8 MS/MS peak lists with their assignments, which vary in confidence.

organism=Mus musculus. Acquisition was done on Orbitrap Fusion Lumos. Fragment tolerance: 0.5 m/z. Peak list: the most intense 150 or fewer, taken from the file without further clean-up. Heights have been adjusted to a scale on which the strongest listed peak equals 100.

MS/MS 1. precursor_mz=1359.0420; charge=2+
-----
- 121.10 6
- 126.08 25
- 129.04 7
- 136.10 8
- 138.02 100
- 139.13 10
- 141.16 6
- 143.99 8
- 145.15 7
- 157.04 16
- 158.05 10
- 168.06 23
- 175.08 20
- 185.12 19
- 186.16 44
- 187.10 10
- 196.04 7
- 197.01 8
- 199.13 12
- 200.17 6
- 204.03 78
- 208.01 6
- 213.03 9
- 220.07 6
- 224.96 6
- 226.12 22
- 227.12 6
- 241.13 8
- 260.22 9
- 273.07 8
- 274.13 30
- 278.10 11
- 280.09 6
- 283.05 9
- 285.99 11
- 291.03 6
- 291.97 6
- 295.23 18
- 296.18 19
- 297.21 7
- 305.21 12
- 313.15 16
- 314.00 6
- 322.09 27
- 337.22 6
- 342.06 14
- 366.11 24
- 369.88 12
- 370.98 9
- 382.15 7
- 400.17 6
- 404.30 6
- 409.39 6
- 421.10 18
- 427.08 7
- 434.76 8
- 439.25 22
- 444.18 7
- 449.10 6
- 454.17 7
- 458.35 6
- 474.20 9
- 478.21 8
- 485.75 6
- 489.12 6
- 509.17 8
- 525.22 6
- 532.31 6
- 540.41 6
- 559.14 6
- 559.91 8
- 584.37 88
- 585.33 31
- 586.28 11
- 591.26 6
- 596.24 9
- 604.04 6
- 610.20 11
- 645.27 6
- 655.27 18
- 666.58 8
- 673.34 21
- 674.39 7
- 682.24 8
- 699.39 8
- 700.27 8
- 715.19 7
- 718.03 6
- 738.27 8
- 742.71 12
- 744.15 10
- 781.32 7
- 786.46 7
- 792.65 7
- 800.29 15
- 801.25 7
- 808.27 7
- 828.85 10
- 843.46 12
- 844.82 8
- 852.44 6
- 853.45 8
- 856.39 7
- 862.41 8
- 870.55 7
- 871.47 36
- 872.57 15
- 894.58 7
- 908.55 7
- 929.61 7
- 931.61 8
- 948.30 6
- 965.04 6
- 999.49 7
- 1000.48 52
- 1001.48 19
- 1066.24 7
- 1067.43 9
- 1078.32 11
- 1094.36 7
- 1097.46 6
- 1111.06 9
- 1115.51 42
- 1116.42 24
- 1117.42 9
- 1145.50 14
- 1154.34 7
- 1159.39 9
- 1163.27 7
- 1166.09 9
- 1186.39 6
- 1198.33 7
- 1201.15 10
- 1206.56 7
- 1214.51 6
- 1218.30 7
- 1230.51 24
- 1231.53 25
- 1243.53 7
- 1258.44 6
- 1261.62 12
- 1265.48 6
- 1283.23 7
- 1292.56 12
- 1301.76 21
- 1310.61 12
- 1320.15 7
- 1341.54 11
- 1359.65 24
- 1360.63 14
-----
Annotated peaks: imm. Y at 136.10 | a2 at 157.04 | y1 at 175.08 | b2 at 185.12 | b3-18 at 295.23 | b3-17 at 296.18 | y2-17 at 305.21 | b3 at 313.15 | y2 at 322.09 | y3-17 at 404.30 | b5-18 at 439.25 | y4 at 584.37 | y4 M+1 at 585.33 | a7 at 645.27 | b7-18 at 655.27 | b7 at 673.34 | b7 M+1 at 674.39 | y5 at 699.39 | y6 at 800.29 | y6 M+1 at 801.25 | b9-18 at 843.46 | y7-18 at 853.45 | y7 at 871.47 | y7 M+1 at 872.57 | y8 at 1000.48 | y8 M+1 at 1001.48 | y9 at 1115.51 | y9 M+1 at 1116.42 | y10 at 1230.51 | b13-17 at 1341.54
Best match: SPQGSSESTSS(+79.97)DKEDDEATDYVFR (0.40); else SPQGSSES(+79.97)TSSDKEDDEATDYVFR (0.20); else SPQGSSEST(+79.97)SSDKEDDEATDYVFR (0.15); else SPQGSSESTS(+79.97)SDKEDDEATDYVFR (0.15)

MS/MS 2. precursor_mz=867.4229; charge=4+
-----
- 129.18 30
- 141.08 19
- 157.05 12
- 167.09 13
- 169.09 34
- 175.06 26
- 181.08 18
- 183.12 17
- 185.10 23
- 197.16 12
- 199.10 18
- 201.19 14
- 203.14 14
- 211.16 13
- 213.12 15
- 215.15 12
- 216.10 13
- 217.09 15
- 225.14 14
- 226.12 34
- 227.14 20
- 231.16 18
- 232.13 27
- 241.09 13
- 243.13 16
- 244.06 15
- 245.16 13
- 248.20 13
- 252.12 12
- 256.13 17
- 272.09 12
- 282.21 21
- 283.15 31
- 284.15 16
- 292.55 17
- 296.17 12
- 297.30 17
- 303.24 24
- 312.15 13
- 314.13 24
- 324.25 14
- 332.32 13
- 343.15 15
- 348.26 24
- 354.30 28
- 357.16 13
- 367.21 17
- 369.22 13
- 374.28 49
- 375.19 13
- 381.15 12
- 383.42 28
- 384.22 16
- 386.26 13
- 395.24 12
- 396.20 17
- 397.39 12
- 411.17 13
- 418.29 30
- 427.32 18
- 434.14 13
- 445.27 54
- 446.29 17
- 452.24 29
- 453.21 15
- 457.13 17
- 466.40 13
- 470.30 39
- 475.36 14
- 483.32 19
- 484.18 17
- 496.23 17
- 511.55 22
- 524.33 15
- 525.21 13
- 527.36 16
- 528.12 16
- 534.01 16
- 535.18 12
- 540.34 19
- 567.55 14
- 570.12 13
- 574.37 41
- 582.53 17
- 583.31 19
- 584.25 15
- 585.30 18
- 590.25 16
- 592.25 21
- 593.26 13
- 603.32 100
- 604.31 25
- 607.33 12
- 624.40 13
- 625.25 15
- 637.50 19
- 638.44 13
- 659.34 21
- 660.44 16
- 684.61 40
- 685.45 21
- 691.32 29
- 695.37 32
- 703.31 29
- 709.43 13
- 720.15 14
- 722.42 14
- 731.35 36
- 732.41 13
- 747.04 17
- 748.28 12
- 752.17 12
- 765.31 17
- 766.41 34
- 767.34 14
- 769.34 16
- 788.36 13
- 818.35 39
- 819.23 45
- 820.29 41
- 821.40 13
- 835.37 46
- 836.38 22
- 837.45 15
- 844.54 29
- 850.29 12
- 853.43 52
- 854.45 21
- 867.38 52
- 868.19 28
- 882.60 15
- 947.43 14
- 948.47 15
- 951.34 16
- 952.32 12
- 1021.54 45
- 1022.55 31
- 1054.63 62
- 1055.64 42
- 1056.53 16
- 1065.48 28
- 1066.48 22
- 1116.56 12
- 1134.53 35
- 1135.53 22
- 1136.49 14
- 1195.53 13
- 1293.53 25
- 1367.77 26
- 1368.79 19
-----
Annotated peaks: y1-18 at 129.18 | a2 at 197.16 | b2 at 225.14 | y2-17 at 231.16 | y2 at 248.20 | b3 at 282.21 | b5-18 at 452.24 | b5 at 470.30 | y5-18 or y10^2 at 585.30 | y5 at 603.32 | y5 M+1 at 604.31 | b13^2 at 624.40 | y12^2 at 684.61 | b7 at 695.37 | y6 at 731.35 | y6 M+1 at 732.41 | b8 at 766.41 | b8 M+1 at 767.34 | y15^2 at 819.23 | b9-18 at 835.37 | y7 at 844.54 | b9 at 853.43 | b9 M+1 at 854.45 | b11 at 1021.54 | b11 M+1 at 1022.55 | y9 at 1054.63 | y9 M+1 at 1055.64 | b12-18 at 1116.56 | b12 at 1134.53 | b12 M+1 at 1135.53 | y12 at 1367.77
Best match: HSGTSPQASPALLTEEGS(+79.97)PTAPTDPILKPEETK (0.65); else HSGTSPQASPALLT(+79.97)EEGSPTAPTDPILKPEETK (0.30)

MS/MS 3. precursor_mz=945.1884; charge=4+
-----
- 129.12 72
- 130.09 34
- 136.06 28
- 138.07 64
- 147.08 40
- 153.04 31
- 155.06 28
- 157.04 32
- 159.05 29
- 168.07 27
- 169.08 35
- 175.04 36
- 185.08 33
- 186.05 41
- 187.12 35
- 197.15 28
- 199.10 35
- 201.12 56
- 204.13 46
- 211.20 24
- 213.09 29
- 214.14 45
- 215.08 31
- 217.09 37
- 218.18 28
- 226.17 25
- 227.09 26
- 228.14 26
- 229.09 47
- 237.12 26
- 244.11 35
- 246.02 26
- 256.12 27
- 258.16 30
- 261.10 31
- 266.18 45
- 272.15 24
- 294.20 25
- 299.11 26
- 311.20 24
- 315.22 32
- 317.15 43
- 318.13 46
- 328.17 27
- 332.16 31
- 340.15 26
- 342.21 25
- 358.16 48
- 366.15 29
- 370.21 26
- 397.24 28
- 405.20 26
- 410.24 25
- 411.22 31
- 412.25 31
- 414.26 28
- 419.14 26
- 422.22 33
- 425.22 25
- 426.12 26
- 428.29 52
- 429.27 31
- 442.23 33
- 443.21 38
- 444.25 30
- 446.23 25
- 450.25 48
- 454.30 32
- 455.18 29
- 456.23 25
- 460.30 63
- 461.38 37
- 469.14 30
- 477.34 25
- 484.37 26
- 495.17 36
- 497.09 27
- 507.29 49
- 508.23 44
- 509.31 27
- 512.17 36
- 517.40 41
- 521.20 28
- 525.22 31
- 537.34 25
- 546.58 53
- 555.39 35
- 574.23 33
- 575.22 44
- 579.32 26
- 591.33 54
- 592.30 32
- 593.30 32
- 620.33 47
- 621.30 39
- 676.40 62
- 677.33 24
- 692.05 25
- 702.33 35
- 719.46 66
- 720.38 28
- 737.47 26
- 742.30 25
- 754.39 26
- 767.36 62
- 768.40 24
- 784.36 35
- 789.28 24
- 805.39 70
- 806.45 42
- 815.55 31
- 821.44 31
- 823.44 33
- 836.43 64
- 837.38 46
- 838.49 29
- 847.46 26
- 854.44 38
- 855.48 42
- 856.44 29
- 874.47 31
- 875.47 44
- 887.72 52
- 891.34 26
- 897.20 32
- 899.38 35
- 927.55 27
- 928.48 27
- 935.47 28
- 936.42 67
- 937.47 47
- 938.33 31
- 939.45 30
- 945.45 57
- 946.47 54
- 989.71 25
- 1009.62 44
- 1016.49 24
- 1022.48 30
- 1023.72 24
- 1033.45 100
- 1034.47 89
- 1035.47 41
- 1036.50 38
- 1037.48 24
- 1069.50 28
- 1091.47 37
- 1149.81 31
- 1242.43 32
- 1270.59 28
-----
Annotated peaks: y1-18 at 129.12 | y1 at 147.08 | a2 at 186.05 | b2 at 214.14 | y2 at 218.18 | y3 at 332.16 | y4-18 at 442.23 | b4 at 450.25 | y4 at 460.30 | b9^2 at 477.34 | b5 at 507.29 | y5 at 575.22 | b6 at 620.33 | y6 at 676.40 | y6 M+1 at 677.33 | y13^2 at 754.39 | b7 at 767.36 | b7 M+1 at 768.40 | y7 at 805.39 | y7 M+1 at 806.45 | b8 at 854.44 | b9-18 at 935.47 | y8 at 936.42 | y8 M+1 at 937.47 | y9-17 at 1016.49 | y9 at 1033.45
Best match: VNVHGIFSVS(+79.97)SAALVEVHKSEESEEPMETDQNAK (0.35); else VNVHGIFSVSS(+79.97)AALVEVHKSEESEEPMETDQNAK (0.30); else VNVHGIFSVSSAALVEVHKSEES(+79.97)EEPMETDQNAK (0.20); else VNVHGIFSVSSAALVEVHKS(+79.97)EESEEPMETDQNAK (0.10)

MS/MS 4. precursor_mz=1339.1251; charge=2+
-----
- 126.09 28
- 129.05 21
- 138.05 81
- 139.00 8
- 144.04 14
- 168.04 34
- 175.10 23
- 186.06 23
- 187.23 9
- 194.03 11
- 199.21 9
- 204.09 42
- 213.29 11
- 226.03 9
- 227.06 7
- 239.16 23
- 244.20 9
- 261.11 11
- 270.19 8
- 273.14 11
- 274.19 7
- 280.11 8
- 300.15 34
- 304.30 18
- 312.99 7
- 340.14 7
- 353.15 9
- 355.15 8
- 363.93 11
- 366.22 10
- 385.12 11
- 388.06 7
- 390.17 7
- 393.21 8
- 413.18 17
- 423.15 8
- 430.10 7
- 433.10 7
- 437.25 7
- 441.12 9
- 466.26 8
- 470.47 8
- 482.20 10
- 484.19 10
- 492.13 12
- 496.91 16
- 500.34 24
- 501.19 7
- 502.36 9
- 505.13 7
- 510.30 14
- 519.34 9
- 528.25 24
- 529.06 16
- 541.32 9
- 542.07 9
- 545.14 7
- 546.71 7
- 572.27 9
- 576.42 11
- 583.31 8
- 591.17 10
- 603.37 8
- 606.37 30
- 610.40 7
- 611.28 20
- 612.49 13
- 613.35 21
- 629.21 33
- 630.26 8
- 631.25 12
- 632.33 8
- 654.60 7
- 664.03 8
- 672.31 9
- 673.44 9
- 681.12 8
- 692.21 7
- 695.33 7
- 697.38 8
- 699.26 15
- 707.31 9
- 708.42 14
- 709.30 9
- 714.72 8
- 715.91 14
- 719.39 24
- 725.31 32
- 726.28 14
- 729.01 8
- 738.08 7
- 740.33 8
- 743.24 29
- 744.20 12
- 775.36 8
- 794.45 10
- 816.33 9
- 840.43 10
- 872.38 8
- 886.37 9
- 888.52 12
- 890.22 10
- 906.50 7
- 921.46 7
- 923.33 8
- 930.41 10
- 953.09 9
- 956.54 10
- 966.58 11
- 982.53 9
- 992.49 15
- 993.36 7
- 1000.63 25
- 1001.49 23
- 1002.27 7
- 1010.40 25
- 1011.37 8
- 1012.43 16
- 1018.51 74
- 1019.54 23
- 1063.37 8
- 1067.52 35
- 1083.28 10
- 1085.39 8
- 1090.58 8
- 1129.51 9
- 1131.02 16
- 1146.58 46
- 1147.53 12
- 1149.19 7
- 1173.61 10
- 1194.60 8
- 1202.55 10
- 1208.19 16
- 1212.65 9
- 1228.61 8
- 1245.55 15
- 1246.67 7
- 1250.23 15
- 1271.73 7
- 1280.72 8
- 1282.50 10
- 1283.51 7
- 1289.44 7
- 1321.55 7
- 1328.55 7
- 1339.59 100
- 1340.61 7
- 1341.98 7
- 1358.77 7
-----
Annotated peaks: none
Best match: no peptide assigned

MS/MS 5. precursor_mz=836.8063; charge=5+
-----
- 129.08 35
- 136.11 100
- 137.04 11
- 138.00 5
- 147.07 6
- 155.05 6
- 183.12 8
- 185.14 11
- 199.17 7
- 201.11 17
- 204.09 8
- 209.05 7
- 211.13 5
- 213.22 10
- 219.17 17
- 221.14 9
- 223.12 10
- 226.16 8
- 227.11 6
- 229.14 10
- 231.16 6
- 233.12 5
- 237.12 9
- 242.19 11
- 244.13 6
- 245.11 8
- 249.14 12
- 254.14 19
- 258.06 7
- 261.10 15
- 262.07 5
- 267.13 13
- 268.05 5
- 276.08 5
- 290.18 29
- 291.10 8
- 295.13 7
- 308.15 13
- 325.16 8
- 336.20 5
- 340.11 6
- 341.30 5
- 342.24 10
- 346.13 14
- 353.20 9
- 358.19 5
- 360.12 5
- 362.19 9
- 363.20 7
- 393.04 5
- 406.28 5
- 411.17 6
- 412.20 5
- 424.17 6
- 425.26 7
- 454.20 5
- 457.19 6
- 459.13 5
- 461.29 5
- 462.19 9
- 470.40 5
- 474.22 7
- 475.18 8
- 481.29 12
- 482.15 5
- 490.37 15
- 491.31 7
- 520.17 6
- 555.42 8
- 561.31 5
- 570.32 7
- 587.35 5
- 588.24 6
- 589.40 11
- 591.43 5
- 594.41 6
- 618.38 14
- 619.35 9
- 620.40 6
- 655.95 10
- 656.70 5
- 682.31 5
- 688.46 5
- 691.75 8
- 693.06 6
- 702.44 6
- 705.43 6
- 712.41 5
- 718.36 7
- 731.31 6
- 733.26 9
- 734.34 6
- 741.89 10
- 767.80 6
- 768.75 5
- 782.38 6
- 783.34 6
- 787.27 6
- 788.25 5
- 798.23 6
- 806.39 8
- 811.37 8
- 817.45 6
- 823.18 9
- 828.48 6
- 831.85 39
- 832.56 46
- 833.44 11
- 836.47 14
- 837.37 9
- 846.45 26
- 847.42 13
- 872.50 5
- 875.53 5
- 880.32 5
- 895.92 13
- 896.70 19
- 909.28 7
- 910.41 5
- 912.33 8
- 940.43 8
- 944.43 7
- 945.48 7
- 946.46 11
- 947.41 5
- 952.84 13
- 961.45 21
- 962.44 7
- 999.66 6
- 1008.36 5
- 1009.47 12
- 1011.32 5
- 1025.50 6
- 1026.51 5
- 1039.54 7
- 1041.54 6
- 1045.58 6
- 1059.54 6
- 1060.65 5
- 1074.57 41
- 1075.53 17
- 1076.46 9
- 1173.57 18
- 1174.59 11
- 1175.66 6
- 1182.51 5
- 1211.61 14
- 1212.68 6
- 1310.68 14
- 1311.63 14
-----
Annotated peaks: none
Best match: unidentified

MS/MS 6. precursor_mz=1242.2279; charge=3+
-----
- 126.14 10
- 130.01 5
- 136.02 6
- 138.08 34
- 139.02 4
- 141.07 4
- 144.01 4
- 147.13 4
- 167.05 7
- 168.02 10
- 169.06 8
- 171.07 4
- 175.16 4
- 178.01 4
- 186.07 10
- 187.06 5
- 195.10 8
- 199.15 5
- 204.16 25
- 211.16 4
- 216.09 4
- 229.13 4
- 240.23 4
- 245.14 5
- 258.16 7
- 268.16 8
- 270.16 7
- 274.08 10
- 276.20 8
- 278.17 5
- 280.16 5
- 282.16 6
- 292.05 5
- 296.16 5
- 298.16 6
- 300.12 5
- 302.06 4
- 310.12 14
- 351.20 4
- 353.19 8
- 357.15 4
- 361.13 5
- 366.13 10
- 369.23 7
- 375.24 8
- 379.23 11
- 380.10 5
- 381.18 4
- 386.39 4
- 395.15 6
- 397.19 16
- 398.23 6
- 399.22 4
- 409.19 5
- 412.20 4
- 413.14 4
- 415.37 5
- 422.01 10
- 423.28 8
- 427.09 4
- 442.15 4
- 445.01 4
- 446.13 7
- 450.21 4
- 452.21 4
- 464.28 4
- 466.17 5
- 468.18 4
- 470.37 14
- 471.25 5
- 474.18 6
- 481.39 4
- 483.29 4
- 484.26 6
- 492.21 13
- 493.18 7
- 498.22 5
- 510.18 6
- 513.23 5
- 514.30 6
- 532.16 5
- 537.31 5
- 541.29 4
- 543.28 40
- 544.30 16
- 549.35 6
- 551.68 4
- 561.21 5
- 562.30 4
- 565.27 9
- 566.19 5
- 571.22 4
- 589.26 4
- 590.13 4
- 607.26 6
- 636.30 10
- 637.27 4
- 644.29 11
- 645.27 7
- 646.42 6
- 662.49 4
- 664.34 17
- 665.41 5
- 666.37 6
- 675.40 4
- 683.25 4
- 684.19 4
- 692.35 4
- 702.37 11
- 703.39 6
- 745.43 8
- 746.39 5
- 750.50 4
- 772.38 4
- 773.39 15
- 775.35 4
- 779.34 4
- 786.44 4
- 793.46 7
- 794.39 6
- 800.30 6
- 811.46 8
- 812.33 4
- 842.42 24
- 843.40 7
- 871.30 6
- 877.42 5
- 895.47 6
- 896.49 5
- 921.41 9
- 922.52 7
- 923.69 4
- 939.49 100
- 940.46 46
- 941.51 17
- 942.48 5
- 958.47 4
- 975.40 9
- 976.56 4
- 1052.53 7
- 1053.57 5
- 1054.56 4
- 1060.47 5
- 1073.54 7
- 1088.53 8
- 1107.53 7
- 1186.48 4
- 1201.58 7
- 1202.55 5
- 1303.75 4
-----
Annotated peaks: none
Best match: none found

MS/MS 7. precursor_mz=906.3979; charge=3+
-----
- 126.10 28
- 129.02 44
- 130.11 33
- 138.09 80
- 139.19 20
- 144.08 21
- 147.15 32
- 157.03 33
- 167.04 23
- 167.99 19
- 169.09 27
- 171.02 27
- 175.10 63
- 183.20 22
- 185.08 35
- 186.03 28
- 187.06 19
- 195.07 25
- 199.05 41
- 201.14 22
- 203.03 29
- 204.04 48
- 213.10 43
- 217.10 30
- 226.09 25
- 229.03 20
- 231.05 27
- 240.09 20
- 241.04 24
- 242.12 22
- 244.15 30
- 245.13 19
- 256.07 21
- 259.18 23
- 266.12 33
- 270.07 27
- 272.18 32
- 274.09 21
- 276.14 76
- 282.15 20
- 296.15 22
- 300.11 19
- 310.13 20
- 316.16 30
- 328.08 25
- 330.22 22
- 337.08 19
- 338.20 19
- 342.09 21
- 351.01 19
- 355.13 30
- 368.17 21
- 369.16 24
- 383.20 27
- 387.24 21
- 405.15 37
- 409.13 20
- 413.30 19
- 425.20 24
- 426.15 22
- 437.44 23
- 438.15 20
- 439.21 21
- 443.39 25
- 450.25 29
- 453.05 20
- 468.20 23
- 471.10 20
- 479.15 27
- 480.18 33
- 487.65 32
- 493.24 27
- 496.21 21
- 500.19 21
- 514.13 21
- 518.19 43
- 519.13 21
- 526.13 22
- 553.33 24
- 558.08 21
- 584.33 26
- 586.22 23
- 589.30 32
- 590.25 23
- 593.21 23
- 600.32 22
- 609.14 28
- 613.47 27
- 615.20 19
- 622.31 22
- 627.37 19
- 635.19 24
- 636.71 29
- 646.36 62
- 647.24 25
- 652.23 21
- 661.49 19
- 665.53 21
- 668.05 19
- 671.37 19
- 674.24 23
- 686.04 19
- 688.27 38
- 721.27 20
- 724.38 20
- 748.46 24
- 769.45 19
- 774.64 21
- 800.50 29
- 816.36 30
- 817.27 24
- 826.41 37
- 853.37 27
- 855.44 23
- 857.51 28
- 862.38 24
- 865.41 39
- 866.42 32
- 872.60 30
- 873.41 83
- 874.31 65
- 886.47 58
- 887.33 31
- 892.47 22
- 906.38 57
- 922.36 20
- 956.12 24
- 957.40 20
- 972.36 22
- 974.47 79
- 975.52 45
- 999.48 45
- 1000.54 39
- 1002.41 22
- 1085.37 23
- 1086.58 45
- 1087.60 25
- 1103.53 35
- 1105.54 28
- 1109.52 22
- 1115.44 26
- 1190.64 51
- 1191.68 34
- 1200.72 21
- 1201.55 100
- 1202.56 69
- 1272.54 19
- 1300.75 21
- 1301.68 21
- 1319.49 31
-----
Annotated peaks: y1 at 175.10 | b2-18 at 185.08 | b2 at 203.03 | y2 at 276.14 | b3 at 316.16 | y3 at 405.15 | y4 at 518.19 | y5 at 589.30 | y6 at 646.36 | y6 M+1 at 647.24 | b6 at 688.27 | y15^2 or y8-98 at 816.36 | y10-98 at 974.47 | y10-98 M+1 at 975.52 | b10 at 1086.58 | b10 M+1 at 1087.60 | y11-98 at 1103.53
Best match: SDISERPSVDDVESETGS(+79.97)TGALETR (0.40); else SDISERPSVDDVESETGST(+79.97)GALETR (0.25); else SDISERPSVDDVES(+79.97)ETGSTGALETR (0.20); else SDISERPSVDDVESET(+79.97)GSTGALETR (0.05)

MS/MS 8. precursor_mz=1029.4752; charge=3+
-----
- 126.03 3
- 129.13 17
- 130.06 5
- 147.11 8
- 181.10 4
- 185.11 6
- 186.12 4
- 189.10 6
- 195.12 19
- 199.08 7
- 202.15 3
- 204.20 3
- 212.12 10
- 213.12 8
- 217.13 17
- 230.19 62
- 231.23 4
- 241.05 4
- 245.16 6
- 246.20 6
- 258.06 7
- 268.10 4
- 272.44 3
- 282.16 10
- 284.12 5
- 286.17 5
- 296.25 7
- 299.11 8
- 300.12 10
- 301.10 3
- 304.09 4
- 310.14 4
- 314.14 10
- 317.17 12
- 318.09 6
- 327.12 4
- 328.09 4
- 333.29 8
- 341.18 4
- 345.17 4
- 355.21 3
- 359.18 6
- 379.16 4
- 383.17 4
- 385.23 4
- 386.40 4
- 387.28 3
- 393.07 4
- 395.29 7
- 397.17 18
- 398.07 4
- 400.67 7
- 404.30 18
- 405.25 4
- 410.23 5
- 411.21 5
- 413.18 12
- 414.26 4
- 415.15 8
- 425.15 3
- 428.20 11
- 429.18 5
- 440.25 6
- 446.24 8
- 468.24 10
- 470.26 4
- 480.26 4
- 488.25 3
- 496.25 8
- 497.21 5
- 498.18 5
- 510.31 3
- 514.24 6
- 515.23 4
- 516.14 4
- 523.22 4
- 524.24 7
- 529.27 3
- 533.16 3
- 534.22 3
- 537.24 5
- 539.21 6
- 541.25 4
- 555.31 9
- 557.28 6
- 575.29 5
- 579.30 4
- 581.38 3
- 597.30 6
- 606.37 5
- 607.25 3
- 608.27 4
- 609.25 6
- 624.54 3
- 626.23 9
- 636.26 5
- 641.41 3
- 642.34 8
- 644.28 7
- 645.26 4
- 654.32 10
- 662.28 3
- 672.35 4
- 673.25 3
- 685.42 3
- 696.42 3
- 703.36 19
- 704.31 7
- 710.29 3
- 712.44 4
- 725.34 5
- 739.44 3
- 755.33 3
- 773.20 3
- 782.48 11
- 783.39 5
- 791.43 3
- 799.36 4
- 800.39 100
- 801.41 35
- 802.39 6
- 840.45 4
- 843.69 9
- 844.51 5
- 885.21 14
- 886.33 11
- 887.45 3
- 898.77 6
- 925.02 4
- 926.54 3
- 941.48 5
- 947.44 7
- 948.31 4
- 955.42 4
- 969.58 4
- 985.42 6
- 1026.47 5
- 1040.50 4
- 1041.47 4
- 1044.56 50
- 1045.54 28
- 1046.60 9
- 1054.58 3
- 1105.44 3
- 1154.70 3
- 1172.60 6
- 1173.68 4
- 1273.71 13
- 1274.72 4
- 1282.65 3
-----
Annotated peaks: y1-18 at 129.13 | y1 at 147.11 | a2 at 202.15 | b2-18 at 212.12 | b2 at 230.19 | y2 at 246.20 | b3-18 at 299.11 | b3-17 at 300.12 | b3 at 317.17 | y3 at 333.29 | y4 at 404.30 | y4 M+1 at 405.25 | b4-18 at 428.20 | b4 at 446.24 | b5 at 533.16 | y6 at 606.37 | b6-18 at 644.28 | b6 at 662.28 | y7-18 at 685.42 | y7 at 703.36 | y7 M+1 at 704.31 | y8-18 at 782.48 | y8 at 800.39 | y8 M+1 at 801.41 | y16^2 at 843.69 | y17-98^2 at 885.21 | y10 at 1044.56 | y10 M+1 at 1045.54 | y11 at 1172.60 | y11 M+1 at 1173.68 | y12 at 1273.71 | y12 M+1 at 1274.72
Best match: TQSESETQESLT(+79.97)PSEVTKPFPPSDASVK (0.90); else TQSESETQESLTPS(+79.97)EVTKPFPPSDASVK (0.10)